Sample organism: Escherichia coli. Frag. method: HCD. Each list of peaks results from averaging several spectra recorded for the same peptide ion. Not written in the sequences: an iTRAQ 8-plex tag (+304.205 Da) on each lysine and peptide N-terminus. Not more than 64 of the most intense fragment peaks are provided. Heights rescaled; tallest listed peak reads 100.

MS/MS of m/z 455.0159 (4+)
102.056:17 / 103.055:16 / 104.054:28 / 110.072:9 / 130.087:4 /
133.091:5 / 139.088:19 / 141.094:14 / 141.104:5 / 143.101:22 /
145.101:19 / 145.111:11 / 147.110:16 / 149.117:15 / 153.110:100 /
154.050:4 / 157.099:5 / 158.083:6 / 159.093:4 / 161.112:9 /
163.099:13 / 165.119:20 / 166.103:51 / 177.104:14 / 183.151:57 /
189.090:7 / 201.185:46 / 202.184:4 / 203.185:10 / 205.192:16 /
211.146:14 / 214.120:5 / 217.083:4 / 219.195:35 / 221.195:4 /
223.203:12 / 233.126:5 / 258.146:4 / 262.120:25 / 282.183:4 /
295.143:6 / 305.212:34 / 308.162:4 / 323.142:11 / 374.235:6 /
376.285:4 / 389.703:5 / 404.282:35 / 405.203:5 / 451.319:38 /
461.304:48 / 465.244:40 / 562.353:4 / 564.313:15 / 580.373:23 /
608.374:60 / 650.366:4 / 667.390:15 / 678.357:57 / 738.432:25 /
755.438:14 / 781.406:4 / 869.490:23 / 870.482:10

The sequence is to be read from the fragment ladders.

The precursor at m/z 455.0159 with charge 4+ has a neutral mass of 1816.034 Da.

With water plus a proton (19.018) as the starting point, the y ladder from the C-terminus reads:
y1 451.319: +432.301 = K(+304.21)
y2 580.373: +129.054 = E
y3 667.390: +87.017 = S
y4 738.432: +71.042 = A
The gap from the last y ion to the whole peptide (MH+) is 1078.61, which corresponds to an unread stretch

b ions in order from the N-terminus, measured from a proton (1.007):
b1 404.282: +403.275 = V with the terminal +304.21
b2 461.304: +57.022 = G
b3 608.374: +147.070 = F
b4 755.438: +147.064 = F
b5 869.490: +114.052 = N

Between the cleavages of b 869.490 and y 738.432, by the precursor mass: 210.13 = a mass that would fit L/I + P

So far the sequence reads VGFFN(210.13 Da)ASEK, with masses in place of the unread parts.

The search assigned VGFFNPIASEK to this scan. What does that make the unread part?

PI weighs 210.137, for the gap of 210.13.
Its calculated mass is 1816.034 Da, and the precursor gives 1816.034.

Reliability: very strong, 99%
Matched peaks: b3 (608.374), b2 (461.304), y1 (451.319), b1 (404.282), whole tag (305.212), y4 (738.432), y2 (580.373), b5 (869.490), immonium E (102.056), y3 (667.390), b4 (755.438), b5 isotope (870.482), a1 (376.285), int. PIA (282.183), y3-NH3 (650.366), y2-H2O (562.353)